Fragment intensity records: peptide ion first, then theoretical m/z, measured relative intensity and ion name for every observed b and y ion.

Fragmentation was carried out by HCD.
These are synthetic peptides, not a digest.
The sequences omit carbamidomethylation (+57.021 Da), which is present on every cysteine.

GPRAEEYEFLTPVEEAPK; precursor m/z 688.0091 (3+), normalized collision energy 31
#1 x=147.11 y=19.0 y1
#2 x=155.08 y=7.0 b2
#3 x=244.17 y=27.0 y2
#4 x=311.18 y=2.0 b3
#5 x=315.20 y=14.0 y3
#6 x=382.22 y=1.0 b4
#7 x=385.21 y=53.0 y7 2+
#8 x=402.19 y=7.0 b7 2+
#9 x=435.73 y=16.0 y8 2+
#10 x=444.25 y=8.0 y4
#11 x=466.71 y=16.0 b8 2+
#12 x=511.26 y=8.0 b5
#13 x=540.24 y=15.0 b9 2+
#14 x=573.29 y=15.0 y5
#15 x=596.79 y=2.0 b10 2+
#16 x=640.30 y=19.0 b6
#17 x=647.31 y=12.0 b11 2+
#18 x=672.36 y=11.0 y6
#19 x=769.41 y=100.0 y7
#20 x=803.37 y=15.0 b7
#21 x=870.46 y=46.0 y8
#22 x=932.41 y=62.0 b8
#23 x=954.47 y=3.0 y16 2+
#24 x=983.54 y=11.0 y9
#25 x=1079.48 y=36.0 b9
#26 x=1130.61 y=6.0 y10
#27 x=1192.56 y=9.0 b10
#28 x=1293.61 y=5.0 b11

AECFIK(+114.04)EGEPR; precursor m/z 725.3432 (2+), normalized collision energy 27
#1 x=175.12 y=22.0 y1
#2 x=201.09 y=15.0 b2
#3 x=272.17 y=73.0 y2
#4 x=361.12 y=46.0 b3
#5 x=458.24 y=38.0 y4
#6 x=508.19 y=27.0 b4
#7 x=587.28 y=50.0 y5
#8 x=621.27 y=22.0 b5
#9 x=625.30 y=78.0 y9 2+
#10 x=689.82 y=11.0 y10 2+
#11 x=829.42 y=100.0 y6
#12 x=863.41 y=19.0 b6
#13 x=942.50 y=56.0 y7
#14 x=1089.57 y=43.0 y8
#15 x=1178.51 y=24.0 b9
#16 x=1249.60 y=31.0 y9

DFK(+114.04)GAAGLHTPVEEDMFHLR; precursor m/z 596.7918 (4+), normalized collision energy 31
#1 x=175.12 y=16.0 y1
#2 x=213.13 y=16.0 y3 2+
#3 x=263.10 y=13.0 b2
#4 x=286.67 y=10.0 y4 2+
#5 x=288.20 y=18.0 y2
#6 x=352.19 y=23.0 y5 2+
#7 x=409.70 y=11.0 y6 2+
#8 x=424.87 y=5.0 y10 3+
#9 x=425.26 y=43.0 y3
#10 x=474.22 y=7.0 y7 2+
#11 x=504.24 y=15.0 y12 3+
#12 x=505.24 y=65.0 b3
#13 x=538.75 y=10.0 y8 2+
#14 x=556.78 y=9.0 b10 2+
#15 x=560.94 y=6.0 y14 3+
#16 x=561.27 y=9.0 b15 3+
#17 x=572.33 y=50.0 y4
#18 x=584.62 y=13.0 y15 3+
#19 x=588.28 y=16.0 y9 2+
#20 x=608.30 y=20.0 y16 3+
#21 x=627.31 y=100.0 y17 3+
#22 x=636.81 y=77.0 y10 2+
#23 x=654.84 y=7.0 b12 2+
#24 x=687.33 y=29.0 y11 2+
#25 x=703.37 y=23.0 y5
#26 x=708.02 y=24.0 y18 3+
#27 x=719.36 y=10.0 b13 2+
#28 x=755.86 y=16.0 y12 2+
#29 x=783.88 y=6.0 b14 2+
#30 x=818.40 y=30.0 y6
#31 x=840.91 y=9.0 y14 2+
#32 x=841.39 y=16.0 b15 2+
#33 x=874.44 y=4.0 b8
#34 x=876.43 y=12.0 y15 2+
#35 x=940.46 y=7.0 y17 2+
#36 x=947.44 y=18.0 y7
#37 x=1076.48 y=24.0 y8
#38 x=1175.55 y=7.0 y9
#39 x=1272.60 y=17.0 y10